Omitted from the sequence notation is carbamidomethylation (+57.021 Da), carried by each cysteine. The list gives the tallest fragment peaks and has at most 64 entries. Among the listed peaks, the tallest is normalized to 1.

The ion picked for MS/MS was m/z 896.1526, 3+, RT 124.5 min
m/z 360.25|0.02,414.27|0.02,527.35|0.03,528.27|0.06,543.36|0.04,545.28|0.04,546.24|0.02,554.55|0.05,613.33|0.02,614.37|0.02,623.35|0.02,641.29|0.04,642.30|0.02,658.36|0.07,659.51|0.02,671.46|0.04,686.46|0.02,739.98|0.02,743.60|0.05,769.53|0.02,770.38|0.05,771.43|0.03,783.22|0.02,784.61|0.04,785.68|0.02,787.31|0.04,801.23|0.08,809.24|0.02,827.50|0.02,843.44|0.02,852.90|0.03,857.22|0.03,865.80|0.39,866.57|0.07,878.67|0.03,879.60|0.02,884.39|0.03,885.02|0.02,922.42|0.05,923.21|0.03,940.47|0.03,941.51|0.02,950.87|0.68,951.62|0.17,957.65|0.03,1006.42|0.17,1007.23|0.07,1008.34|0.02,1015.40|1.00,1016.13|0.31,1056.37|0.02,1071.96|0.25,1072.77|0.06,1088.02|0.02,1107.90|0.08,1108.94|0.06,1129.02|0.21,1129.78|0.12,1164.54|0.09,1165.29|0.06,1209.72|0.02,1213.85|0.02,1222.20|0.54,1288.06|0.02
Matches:
1. LMDANIEGIEDNYTPLIIKPSVIK, probability 99%
Elemental formula: C121H200N28O38S; Theoretical neutral mass: 2685.4299 Da; Mass error: +2.3 ppm; Explained intensity: 61%; Bonds covered: 13 of 23; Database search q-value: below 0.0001; From protein: 3-phosphoshikimate 1-carboxyvinyltransferase (aroA, A6QH15); Residues: 134-157; Observed mass: 2685.436 Da
Matched peaks:
y18++: 1015.40
y17++: 950.87
y15++: 865.80
y19++: 1071.96
y20++: 1129.02
y18-H2O++ or y18-NH3++: 1006.42
b21++ or y21++: 1164.54
y14++: 801.23
y10: 1107.90
y10 isotope: 1108.94
b7-NH3: 770.38
y13++: 743.60
b6-NH3: 641.29
y5: 543.36
y7: 784.61
b7: 787.31
y6: 671.46
b5: 545.28
b9: 957.65
b9-NH3: 940.47
b7-NH3 isotope: 771.43
y7 isotope: 785.68
b3: 360.25
b13++: 739.98
b6-NH3 isotope: 642.30

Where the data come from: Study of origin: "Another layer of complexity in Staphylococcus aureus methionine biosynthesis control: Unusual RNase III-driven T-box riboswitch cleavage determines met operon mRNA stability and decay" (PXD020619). Sample from Staphylococcus aureus subsp. aureus str. Newman. The peptides come from proteins digested with trypsin. MS/MS fragmentation: CID. Expect fragment mass errors of up to 0.5 m/z.